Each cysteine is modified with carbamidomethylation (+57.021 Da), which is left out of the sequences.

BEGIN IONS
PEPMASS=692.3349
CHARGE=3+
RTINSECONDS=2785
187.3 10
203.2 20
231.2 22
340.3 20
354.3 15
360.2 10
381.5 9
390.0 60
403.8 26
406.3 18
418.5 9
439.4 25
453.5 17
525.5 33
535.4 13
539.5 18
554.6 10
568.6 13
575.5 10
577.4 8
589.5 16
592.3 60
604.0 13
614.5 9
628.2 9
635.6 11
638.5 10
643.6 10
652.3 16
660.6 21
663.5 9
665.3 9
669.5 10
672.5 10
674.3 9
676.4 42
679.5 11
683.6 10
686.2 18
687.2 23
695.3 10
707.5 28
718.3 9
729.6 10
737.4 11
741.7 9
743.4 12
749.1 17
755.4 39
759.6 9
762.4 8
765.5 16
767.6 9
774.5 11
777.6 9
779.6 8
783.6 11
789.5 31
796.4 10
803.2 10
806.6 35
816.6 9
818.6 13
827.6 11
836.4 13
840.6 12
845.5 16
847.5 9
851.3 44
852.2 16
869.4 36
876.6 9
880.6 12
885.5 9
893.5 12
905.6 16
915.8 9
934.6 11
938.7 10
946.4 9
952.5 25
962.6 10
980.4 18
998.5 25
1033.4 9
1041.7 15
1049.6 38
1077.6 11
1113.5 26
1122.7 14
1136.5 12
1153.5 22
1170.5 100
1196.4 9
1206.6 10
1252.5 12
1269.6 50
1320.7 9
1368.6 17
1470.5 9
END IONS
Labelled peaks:
b7^2+	403.8
y4	406.3
b8^2+	453.5
y5	535.4
b10^2+	539.5
y6	592.3
b11^2+	604.0
y12^2+	635.6
a6	679.5
b6	707.5
y7-H2O	737.4
y7	755.4
b7-NH3	789.5
b7	806.6
y15^2+	827.6
y8	869.4
b8	905.6
b9	962.6
y9	998.5
b10	1077.6
y10	1113.5
y11	1170.5
b11	1206.6
y12	1269.6
b12	1320.7
y13	1368.6
Proposed peptides:
1. HGVKWVVVGDENYGEGSSR | very high, 99%
Elemental formula: C90H135N27O30
Theoretical neutral mass: 2073.9868 Da
Precursor mass error: -1.9 ppm
Bond coverage: 11 of 18
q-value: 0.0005
Protein: Aconitate hydratase, mitochondrial (ACO2, A0A6J0T4R1)
Protein positions: 655-673
Protein's organism: Pogona vitticeps
Precursor neutral mass: 2073.983 Da

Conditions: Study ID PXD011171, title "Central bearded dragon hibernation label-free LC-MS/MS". Species: Pogona vitticeps. The enzyme used for digestion was trypsin. Measurements were performed with Orbitrap Fusion Lumos as the instrument. The fragment scans are low resolution (about ±0.5 m/z).